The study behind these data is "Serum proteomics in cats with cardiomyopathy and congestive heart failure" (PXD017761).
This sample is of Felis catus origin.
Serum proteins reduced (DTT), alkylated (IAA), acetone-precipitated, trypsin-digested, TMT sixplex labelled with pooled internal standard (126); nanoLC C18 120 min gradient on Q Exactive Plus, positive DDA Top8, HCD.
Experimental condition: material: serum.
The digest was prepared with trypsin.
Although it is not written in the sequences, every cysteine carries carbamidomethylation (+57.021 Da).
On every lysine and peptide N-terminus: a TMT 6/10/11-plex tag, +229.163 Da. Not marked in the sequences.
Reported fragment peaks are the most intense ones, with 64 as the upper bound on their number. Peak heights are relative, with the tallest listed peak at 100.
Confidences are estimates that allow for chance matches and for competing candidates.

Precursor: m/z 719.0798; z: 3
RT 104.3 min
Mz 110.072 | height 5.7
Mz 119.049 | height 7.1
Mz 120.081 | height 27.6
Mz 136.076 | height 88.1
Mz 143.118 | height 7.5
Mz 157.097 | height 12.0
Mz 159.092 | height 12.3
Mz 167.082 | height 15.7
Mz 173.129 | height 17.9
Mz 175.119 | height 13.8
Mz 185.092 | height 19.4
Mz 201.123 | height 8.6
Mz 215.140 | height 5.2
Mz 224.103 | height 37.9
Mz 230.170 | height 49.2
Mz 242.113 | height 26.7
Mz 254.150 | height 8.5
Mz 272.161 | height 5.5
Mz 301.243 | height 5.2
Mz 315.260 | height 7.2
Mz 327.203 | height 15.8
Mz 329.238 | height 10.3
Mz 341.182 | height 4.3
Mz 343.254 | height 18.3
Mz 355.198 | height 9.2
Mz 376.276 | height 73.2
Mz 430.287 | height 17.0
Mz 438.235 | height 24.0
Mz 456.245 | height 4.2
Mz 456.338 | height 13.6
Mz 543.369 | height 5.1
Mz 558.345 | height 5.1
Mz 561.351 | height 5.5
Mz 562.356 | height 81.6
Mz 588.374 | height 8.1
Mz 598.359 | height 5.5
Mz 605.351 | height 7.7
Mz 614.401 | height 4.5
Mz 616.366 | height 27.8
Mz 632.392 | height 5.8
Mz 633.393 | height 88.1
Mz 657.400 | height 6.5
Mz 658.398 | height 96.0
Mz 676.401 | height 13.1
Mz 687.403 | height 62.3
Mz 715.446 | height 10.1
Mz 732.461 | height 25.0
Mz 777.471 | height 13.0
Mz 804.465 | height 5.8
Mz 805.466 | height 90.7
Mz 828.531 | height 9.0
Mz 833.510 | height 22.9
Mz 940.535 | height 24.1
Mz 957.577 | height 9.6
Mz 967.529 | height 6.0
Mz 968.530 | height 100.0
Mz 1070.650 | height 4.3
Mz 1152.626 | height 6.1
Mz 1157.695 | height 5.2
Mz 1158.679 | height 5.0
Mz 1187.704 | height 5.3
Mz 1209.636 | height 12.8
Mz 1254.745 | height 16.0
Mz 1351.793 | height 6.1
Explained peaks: 376.276 (y1 +K) | 562.356 (y2 +W) | 633.393 (y3 +A) | 732.461 (y4 +V) | 833.510 (y5 +T) | 1187.704 (y9) | 343.254 (b1 +L) | 456.338 (b2 +I) | 543.369 (b3 +S) | 658.398 (b4 +D) | 805.466 (b5 +F) | 968.530 (b6 +Y) | 1209.636 (b9 +PSG) | 616.366 (y3-NH3) | 315.260 (a1) | 777.471 (a5) | 940.535 (a6) | 157.097 (PS-CO internal) | 167.082 (PS-H2O internal) | 173.129 (IS-CO internal) | 185.092 (PS internal) | 201.123 (IS internal) | 215.140 (LT internal) | 224.103 (PSG-H2O internal) | 242.113 (PSG internal) | 254.150 (GLT-H2O internal) | 272.161 (GLT internal) | 355.198 (PSGL internal) | 456.245 (PSGLT internal) | 120.081 (imm F) | 136.076 (imm Y) | 159.092 (imm W) | 230.170 (tag ion)
Peptide call: LISDFYPSGLTVAWK
Assignment confidence: 99%
Mods: only the fixed ones
Molecular formula: C98[13C]8H161N19[15N]2O26
Error: +2.1 ppm
Cleavages seen: 12 of 14
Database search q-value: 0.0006
Specificity: one end was not made by the enzyme
Residues whose order the peaks leave open: P7-G9